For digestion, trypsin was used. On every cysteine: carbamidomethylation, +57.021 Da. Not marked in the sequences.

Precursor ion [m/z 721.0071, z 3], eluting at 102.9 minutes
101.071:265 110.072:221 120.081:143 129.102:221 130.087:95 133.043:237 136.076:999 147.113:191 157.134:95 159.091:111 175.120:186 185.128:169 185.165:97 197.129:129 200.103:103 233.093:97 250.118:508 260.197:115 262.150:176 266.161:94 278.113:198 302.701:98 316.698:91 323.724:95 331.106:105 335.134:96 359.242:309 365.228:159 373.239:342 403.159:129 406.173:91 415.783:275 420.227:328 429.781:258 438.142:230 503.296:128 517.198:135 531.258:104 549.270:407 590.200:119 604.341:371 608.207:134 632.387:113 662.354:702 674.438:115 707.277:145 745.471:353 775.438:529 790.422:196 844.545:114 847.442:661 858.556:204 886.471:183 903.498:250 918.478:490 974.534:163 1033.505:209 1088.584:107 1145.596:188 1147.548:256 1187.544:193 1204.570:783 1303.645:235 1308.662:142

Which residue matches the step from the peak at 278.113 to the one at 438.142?
Observed 160.029, residue mass 160.031, matched to cysteine (C) with carbamidomethylation.

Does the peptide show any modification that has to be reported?
No, none to report.

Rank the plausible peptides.
- NYCSTVQYGNAQIIECLK (confidence 99%)

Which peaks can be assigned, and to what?
101.071 Q immonium | 129.102 y1-H2O | 130.087 y1-NH3 | 133.043 C(cam) immonium | 136.076 Y immonium | 147.113 y1 | 250.118 a2 | 260.197 y2 | 278.113 b2 | 335.134 internal-YGN | 406.173 internal-YGNA | 420.227 y3 | 438.142 b3 | 531.258 y4-H2O | 549.270 y4 | 608.207 b5-H2O | 662.354 y5 | 707.277 b6-H2O | 775.438 y6 | 886.471 y7-NH3 | 903.498 y7 | 974.534 y8 | 1088.584 y9 | 1145.596 y10 | 1308.662 y11
Probable co-eluting peptide: HKVPVIALVGNDAGWTQISR, 3+, precursor 721.07. Ions: 175.120 y1 | 262.150 y2 | 266.161 b2 | 365.228 b3 | 503.296 y4 | 604.341 y5 | 674.438 b6 | 745.471 b7 | 790.422 y6 | 847.442 y7 | 858.556 b8 | 918.478 y8 | 1033.505 y9 | 1147.548 y10 | 1204.570 y11 | 1303.645 y12